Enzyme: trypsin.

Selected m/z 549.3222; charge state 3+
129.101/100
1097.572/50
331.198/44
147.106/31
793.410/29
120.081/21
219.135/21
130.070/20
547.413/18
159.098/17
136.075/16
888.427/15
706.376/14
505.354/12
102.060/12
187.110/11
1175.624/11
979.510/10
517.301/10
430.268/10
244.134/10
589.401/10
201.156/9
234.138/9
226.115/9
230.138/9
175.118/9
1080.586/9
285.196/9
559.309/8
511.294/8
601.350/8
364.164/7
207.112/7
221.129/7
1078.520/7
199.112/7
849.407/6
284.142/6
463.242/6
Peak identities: 120.081 immonium F; 129.101 y1-H2O; 331.198 y3; 430.268 y4; 559.309 y5; 706.376 y6; 793.410 y7; 979.510 y9; 1175.624 y11
Ranking:
#1 KLTKPVSVSFEVPSK	near certain
Calculated monoisotopic mass: 1644.9451 Da
Mass error: -0.2 ppm
Intensity explained: 39%
Backbone bonds with an ion: 7 of 14
Order taken from the database: K1-K4, P5-V6, S7-V8, P13-K15